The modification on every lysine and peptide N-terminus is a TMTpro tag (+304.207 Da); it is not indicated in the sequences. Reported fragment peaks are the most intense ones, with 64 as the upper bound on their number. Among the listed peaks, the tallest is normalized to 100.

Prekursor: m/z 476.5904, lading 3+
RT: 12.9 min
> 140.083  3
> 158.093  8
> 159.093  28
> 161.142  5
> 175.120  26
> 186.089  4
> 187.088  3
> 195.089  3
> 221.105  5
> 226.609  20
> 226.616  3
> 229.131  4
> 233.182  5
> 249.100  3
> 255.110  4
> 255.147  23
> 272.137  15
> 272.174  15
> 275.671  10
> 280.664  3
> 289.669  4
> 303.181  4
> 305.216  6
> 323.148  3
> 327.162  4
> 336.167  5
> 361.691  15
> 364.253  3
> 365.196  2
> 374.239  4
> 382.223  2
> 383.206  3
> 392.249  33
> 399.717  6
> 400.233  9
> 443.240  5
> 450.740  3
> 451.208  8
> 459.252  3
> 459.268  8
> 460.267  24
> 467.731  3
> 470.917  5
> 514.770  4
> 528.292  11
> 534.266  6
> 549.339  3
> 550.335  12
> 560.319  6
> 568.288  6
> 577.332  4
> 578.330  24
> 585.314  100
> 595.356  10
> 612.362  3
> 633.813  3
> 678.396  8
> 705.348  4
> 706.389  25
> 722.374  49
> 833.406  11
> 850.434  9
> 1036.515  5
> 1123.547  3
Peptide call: SWQHGQQPR
Conf.: 0.99
Molecular formula: C56[13C]7H95N19[15N]2O17
Mass error: +7.2 ppm
Intensity explained: 72%
Protein match: Optineurin (Optn, Q8K3K8)
Stretches of unproven order: none
Explained peaks: 158.093: y(1)-17 | 159.093: W immonium | 175.120: y(1) | 186.089: internal GQ | 195.089: internal HG | 255.147: y(2)-17 | 272.174: y(2) | 305.216: whole tag | 323.148: internal QHG | 361.691: y(6)^2 | 364.253: a(1) | 382.223: y(3)-18 | 383.206: y(3)-17 | 392.249: b(1) | 400.233: y(3) | 450.740: b(5)^2 | 451.208: internal QHGQ | 470.917: precursor-17^3 | 514.770: b(6)^2 | 528.292: y(4) | 550.335: a(2) | 560.319: b(2)-18 | 568.288: y(5)-17 | 578.330: b(2) | 585.314: y(5) | 678.396: a(3) | 705.348: y(6)-17 | 706.389: b(3) | 722.374: y(6) | 833.406: y(7)-17 | 850.434: y(7) | 1036.515: y(8)

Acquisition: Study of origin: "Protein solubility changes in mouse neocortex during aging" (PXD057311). The sample was obtained from Mus musculus. Experimental condition: run type: fraction series; material: neocortex; fraction: basic pH fraction 64. The digesting enzyme was trypsin. Instrument: Orbitrap Exploris 480 (fragmentation by HCD).